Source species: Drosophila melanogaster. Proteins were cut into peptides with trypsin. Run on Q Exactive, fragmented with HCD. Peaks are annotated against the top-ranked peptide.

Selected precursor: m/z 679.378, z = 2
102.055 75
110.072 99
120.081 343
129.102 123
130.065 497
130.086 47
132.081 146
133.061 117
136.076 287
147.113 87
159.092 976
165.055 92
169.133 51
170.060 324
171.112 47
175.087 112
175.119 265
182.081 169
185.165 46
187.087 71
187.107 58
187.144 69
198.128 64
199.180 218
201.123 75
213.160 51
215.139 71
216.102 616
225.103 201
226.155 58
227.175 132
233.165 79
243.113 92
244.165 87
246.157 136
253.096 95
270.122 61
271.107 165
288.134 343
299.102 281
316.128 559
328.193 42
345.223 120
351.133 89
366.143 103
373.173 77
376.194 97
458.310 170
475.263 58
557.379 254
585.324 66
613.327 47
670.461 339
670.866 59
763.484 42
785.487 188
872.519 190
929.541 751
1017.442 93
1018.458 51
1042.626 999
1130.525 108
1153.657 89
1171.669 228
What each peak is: 175.119 -> y1 +R, 246.157 -> y2 +A, 345.223 -> y3 +V, 458.310 -> y4 +L, 557.379 -> y5 +V, 670.461 -> y6 +I, 785.487 -> y7 +D, 872.519 -> y8 +S, 929.541 -> y9 +G, 1042.626 -> y10 +L, 1171.669 -> y11 +E, 316.128 -> b2 +WE, 1153.657 -> y11-H2O, 288.134 -> a2, 670.866 -> parent-NH3++, 171.112 -> internal LG, 185.165 -> internal IV-CO, 213.160 -> internal IV, 373.173 -> internal LGSD, 102.055 -> immonium E, 159.092 -> immonium W
Candidate: WELGSDIVLVAR, secure
Molecular formula: C62H100N16O18 | Calculated monoisotopic mass: 1356.7402 Da | Share of listed intensity explained: 51% | Bond coverage: 11 of 11 | Source protein: Eukaryotic translation initiation factor 3 subunit D-1 (eIF3d1, Q9VCK0) | Position in protein: 370-381 | Measured neutral mass: 1356.741 Da